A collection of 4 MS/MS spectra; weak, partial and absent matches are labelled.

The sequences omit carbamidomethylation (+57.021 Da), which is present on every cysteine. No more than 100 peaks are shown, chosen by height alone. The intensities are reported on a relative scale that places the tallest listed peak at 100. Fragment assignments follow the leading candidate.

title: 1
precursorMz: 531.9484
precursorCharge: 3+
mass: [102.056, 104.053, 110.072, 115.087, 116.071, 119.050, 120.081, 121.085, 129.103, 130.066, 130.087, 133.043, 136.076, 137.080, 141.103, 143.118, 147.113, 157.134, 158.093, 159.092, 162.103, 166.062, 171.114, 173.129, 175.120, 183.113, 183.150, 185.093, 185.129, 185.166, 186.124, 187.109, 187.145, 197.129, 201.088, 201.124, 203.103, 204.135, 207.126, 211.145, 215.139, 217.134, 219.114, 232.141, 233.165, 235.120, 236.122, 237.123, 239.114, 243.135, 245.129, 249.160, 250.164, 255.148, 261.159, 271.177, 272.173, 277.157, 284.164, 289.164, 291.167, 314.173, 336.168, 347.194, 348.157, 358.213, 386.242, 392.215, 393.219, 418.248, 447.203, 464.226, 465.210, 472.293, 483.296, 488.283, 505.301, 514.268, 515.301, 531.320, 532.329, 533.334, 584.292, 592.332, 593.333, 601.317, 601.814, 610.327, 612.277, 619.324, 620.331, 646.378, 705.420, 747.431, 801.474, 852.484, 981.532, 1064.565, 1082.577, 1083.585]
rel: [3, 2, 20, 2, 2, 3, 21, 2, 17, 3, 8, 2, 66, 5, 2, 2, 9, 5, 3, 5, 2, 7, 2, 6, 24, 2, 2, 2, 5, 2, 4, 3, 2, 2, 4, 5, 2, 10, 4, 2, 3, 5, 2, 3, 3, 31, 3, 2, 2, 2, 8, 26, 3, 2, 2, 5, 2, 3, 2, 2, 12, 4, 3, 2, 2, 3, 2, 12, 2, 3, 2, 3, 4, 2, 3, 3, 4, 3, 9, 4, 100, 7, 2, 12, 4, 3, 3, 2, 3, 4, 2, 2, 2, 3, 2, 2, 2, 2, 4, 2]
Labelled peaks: 147.113 y1; 204.135 y2; 291.167 y3; 392.215 y4; 505.301 y5; 592.332 y6; 705.420 y7; 852.484 y8; 981.532 y9; 1082.577 y10; 610.327 y11^2; 277.157 b2; 601.317 b10^2; 129.103 y1-H2O; 130.087 y1-NH3; 186.124 y2-H2O; 187.109 y2-NH3; 1064.565 y10-H2O; 249.160 a2; 173.129 internal LS-CO; 183.113 internal LS-H2O; 183.150 internal LP-CO; 187.145 internal LT-CO; 197.129 internal LT-H2O; 201.124 internal LS; 207.126 internal PH-CO; 211.145 internal LP; 215.139 internal LT; 233.165 internal FL-CO; 235.120 internal PH; 239.114 internal HT; 261.159 internal FL; 336.168 internal PHT; 465.210 internal PHTE; 612.277 internal PHTEF; 102.056 imm E; 110.072 imm H; 120.081 imm F; 136.076 imm Y; 121.085 imm F M+1; 137.080 imm Y M+1; 236.122 internal PH M+1; 250.164 a2 M+1; 393.219 y4 M+1; 593.333 y6 M+1; 601.814 b10^2 M+1; 1083.585 y10 M+1
Top hit: YLPHTEFLSLTSGK as its M+1 isotope, near certain

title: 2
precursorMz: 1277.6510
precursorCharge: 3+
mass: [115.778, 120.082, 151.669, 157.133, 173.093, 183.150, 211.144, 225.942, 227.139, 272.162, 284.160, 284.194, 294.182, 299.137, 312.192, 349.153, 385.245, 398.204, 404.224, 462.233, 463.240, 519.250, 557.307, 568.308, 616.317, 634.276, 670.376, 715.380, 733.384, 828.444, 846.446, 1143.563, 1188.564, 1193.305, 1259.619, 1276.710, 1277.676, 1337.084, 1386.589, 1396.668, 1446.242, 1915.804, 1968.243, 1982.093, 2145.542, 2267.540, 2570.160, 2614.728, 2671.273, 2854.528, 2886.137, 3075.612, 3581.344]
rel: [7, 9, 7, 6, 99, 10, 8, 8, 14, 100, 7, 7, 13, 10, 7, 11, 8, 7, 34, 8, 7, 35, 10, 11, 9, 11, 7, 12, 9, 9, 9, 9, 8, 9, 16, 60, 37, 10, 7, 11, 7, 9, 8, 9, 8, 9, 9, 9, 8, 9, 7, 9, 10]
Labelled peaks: 404.224 y4; 519.250 y5; 634.276 y6; 846.446 y8; 1188.564 y11; 1259.619 y12; 1396.668 y13; 1143.563 y22^2; 173.093 b2; 272.162 b3; 385.245 b4; 733.384 b8; 568.308 b7-H2O; 715.380 b8-H2O; 828.444 b9-H2O; 183.150 internal LP-CO; 211.144 internal LP; 284.194 internal AVL; 294.182 internal PLT-H2O; 312.192 internal PLT; 120.082 imm F
Top hit: TAVLSGGFLPLTSWLAGELGLDYAHANEVVIDDATGR as its M+2 isotope, very likely

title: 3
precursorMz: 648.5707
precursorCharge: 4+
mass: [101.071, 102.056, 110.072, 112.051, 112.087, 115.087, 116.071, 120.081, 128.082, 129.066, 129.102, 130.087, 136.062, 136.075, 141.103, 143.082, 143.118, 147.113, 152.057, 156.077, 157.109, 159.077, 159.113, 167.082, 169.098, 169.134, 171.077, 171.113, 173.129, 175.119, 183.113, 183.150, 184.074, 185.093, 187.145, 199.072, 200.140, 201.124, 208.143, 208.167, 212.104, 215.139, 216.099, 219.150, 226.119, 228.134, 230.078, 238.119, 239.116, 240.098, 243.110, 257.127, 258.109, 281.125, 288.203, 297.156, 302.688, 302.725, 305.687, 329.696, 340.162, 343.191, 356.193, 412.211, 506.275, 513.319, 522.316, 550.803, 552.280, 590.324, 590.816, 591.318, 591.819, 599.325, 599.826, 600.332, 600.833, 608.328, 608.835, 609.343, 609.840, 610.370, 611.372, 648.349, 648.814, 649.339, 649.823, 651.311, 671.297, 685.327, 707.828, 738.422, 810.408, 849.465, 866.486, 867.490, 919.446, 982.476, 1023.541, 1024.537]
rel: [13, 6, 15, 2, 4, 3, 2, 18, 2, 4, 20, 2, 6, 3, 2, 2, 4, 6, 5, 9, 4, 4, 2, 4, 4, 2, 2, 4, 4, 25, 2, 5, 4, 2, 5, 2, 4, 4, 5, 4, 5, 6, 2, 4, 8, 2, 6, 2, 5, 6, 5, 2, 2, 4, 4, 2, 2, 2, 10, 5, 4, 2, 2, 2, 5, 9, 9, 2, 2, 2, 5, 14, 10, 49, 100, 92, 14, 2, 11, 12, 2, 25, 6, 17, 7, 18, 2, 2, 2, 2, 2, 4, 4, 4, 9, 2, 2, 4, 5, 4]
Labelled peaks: 175.119 y1; 513.319 y4; 610.370 y5; 305.687 y5^2; 738.422 y6; 866.486 y7; 159.077 b2; 157.109 y1-H2O; 849.465 y7-NH3; 552.280 b6-H3PO4; 707.828 b14-H3PO4^2; 101.071 imm Q; 110.072 imm H; 112.087 imm R-NH3; 611.372 y5 M+1; 867.490 y7 M+1
Top hit: TGS(ph)PNLGPTHMPQNLVQQPPIQR as its M+1 isotope, toss-up; TGSPNLGPT(ph)HMPQNLVQQPPIQR as its M+1 isotope, long shot
Too few site-determining ions to place the modification firmly.

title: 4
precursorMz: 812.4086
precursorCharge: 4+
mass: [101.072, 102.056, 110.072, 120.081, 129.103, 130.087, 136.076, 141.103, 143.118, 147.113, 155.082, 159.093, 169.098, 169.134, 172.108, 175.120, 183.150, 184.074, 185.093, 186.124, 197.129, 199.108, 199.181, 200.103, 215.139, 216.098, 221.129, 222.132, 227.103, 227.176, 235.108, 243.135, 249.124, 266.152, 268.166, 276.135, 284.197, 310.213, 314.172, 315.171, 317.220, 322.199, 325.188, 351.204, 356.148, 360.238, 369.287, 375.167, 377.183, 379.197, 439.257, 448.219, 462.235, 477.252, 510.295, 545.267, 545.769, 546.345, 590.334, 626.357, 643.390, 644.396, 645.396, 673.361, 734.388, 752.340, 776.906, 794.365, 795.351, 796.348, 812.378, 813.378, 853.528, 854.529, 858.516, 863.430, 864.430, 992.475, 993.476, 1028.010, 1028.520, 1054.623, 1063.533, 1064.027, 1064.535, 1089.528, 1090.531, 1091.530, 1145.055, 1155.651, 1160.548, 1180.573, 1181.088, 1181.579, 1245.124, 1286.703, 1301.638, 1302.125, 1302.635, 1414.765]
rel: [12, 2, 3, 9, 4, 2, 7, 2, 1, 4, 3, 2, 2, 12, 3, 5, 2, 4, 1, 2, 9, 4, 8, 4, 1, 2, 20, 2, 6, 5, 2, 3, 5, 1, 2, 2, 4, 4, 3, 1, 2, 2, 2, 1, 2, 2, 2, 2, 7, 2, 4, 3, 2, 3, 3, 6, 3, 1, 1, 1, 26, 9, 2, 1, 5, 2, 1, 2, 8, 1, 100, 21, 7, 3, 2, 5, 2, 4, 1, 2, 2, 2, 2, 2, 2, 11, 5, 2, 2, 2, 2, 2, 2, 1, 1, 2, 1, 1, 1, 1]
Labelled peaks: 175.120 y1; 360.238 y3; 546.345 y5; 643.390 y6; 322.199 y6^2; 215.139 y6^3; 853.528 y8; 1054.623 y10; 1155.651 y11; 1286.703 y12; 1414.765 y13; 1028.010 y19^2; 1063.533 y20^2; 1145.055 y21^2; 1180.573 y22^2; 1245.124 y23^2; 1301.638 y24^2; 249.124 b2; 377.183 b3; 448.219 b4; 545.267 b5; 172.108 y3-NH3^2; 626.357 y6-NH3; 221.129 a2; 268.166 internal APV; 310.213 internal PVL; 314.172 internal LEA; 325.188 internal NPL; 439.257 internal PVLE; 510.295 internal PVLEA; 673.361 internal PVLEAY; 101.072 imm Q; 102.056 imm E; 110.072 imm H; 120.081 imm F; 136.076 imm Y; 222.132 a2 M+1; 644.396 y6 M+1; 645.396 y6 M+2; 854.529 y8 M+1; 1028.520 y19^2 M+1; 1064.027 y20^2 M+1; 1064.535 y20^2 M+2
Top hit: TFQAPVLEAYAMTEAAHQMTSNPLPSVGKR as its M+1 isotope, near certain

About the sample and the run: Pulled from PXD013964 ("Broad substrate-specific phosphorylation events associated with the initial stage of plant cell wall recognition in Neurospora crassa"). The analysed material came from Neurospora crassa. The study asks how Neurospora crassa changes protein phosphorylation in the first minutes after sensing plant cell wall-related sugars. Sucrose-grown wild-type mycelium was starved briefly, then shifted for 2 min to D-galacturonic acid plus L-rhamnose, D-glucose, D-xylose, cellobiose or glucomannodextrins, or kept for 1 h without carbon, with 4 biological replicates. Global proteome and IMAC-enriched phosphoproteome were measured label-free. Enzyme: trypsin. Note that the instrument was Q Exactive.